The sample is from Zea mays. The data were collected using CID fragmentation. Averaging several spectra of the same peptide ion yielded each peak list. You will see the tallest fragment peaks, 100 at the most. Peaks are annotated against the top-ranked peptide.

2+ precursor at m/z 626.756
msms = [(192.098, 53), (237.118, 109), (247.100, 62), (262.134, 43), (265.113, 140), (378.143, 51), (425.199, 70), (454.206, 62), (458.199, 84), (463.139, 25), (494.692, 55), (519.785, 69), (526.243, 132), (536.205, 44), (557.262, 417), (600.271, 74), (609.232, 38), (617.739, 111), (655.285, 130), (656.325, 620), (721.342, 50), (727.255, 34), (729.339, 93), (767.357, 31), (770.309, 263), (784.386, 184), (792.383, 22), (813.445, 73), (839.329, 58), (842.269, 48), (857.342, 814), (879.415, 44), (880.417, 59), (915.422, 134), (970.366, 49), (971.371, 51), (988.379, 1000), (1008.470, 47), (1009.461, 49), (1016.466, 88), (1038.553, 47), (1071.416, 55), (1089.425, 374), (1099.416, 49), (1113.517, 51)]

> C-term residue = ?
Lysine [K].

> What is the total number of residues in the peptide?
A total of 10 residues.

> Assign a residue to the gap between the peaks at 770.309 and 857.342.
The residue matching the gap of 87.033 is serine (S), residue mass 87.032.

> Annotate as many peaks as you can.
{"262.134": "y2", "425.199": "y3", "526.243": "y4", "655.285": "y5", "770.309": "y6", "857.342": "y7", "988.379": "y8", "494.692": "y8(2+)", "1089.425": "y9", "265.113": "b2", "727.255": "b6", "839.329": "y7-H2O", "970.366": "y8-H2O", "1071.416": "y9-H2O", "536.205": "y9-H2O(2+)", "378.143": "b3-H2O", "237.118": "a2", "617.739": "p-H2O(2+)", "463.139": "internal-MSDE", "971.371": "y8-H2O M+1"}

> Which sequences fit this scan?
YTMSDETYDK [99%]